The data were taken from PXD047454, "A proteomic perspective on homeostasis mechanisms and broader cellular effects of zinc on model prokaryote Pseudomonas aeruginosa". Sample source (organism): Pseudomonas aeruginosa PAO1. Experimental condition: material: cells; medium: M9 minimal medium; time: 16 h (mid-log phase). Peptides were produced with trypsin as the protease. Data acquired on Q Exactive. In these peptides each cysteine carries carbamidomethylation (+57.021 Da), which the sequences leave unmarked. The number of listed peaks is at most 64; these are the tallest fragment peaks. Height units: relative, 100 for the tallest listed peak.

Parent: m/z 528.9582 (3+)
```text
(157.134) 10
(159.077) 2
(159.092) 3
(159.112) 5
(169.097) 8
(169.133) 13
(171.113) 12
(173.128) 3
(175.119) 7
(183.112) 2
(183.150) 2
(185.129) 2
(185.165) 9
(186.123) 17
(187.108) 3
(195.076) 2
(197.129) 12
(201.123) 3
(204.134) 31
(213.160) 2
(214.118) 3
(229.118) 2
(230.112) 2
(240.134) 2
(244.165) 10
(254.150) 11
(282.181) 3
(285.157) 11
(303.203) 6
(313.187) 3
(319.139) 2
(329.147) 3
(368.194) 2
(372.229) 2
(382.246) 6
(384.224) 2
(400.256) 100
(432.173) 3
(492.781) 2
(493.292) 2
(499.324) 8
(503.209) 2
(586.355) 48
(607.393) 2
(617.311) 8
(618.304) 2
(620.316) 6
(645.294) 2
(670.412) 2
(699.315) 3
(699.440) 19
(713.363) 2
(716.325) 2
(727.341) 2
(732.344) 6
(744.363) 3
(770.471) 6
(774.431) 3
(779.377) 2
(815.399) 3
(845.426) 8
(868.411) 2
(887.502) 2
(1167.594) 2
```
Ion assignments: y2 +GK = 204.134 | y3 +V = 303.203 | y4 +P = 400.256 | y5 +V = 499.324 | y6 +S = 586.355 | y7 +I = 699.440 | y8 +A = 770.471 | b2 +GL = 171.113 | b3 +N = 285.157 | b4 +V = 384.224 | y2-H2O = 186.123 | y2-NH3 = 187.108 | y4-H2O = 382.246 | b10-H2O = 868.411 | b13-H2O = 1167.594 | int AI-CO = 157.134 | int TG = 159.077 | int VP-CO = 169.133 | int IS-CO = 173.128 | int IS-H2O = 183.112 | int AI = 185.129 | int VP = 197.129 | int IS = 201.123 | int NV = 214.118 | int TGA = 230.112 | int PVG = 254.150 | int GAAI = 313.187 | int NVD = 329.147
Best hit: GLNVDSTGAAISVPVGK
Certainty: 0.99
Not ruled out: none
Mods: none; Elemental formula: C68H117N19O24; Calculated monoisotopic mass: 1583.8519 Da; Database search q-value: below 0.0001; Protein match: ATP synthase subunit beta (atpD, Q9HT20); Protein positions: 64-80; Species: Pseudomonas aeruginosa; Observed mass: 1583.853 Da; Stretches of unproven order: G1-L2, D5-A9, G16-K17